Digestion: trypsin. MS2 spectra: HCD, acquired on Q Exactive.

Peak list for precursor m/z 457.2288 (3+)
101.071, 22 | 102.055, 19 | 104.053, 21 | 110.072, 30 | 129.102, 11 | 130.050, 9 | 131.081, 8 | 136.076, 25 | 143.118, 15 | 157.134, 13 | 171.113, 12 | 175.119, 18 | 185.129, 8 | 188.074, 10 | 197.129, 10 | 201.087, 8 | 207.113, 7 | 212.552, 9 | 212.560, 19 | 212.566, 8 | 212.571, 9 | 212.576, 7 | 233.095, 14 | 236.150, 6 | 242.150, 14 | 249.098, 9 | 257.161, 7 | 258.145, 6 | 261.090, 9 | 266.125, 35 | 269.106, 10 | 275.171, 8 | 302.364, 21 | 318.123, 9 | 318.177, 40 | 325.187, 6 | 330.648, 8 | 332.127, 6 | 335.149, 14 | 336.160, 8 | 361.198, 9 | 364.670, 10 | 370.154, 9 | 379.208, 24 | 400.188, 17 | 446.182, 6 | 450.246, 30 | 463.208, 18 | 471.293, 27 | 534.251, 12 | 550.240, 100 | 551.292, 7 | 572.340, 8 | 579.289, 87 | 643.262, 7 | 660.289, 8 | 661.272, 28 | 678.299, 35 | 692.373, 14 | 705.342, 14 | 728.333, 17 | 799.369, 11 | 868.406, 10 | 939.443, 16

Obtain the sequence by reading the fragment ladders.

With a charge of 3+, the precursor at m/z 457.2288 amounts to 1368.665 Da as a neutral molecule.

y series read C-terminus first; origin at water plus a proton (19.018):
y1 175.119: +156.101 = R
y2 335.149: +160.030 = C(+57.02)
y3 463.208: +128.059 = Q
y4 550.240: +87.032 = S
y5 678.299: +128.059 = Q
How far from the last y ion to MH+? 691.37 = a gap that this step does not resolve

b series, N-terminal end first, starting from the mass of a proton (1.007):
b2 266.125: +265.118 = a gap that may be H + Q (this step gives no order)
b3 379.208: +113.083 = L/I
b4 450.246: +71.038 = A
b5 579.289: +129.043 = E
b6 692.373: +113.084 = L/I

So far the sequence reads [gap 265.118]LAELQSQC(+57.02)R, with masses in place of the unread parts. Any L could be I.

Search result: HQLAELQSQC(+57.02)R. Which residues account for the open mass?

HQ accounts for the 265.118 gap (calc. 265.117).
Total: 1368.657 Da calculated, 1368.665 Da from the precursor.

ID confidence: 99%
Labelled peaks: Imm-Q at 101.071 | Imm-E at 102.055 | Imm-H at 110.072 | internal-LA-CO at 157.134 | y1 at 175.119 | internal-LA at 185.129 | internal-AE at 201.087 | internal-QL at 242.150 | b2-NH3 at 249.098 | b2 at 266.125 | y2-NH3 at 318.123 | y5-H2O²⁺ at 330.648 | y2 at 335.149 | b3-H2O at 361.198 | b3 at 379.208 | y3-NH3 at 446.182 | b4 at 450.246 | y3 at 463.208 | y4 at 550.240 | a5 at 551.292 | b5 at 579.289 | y5-H2O at 660.289 | y5-NH3 at 661.272 | y5 at 678.299 | b6 at 692.373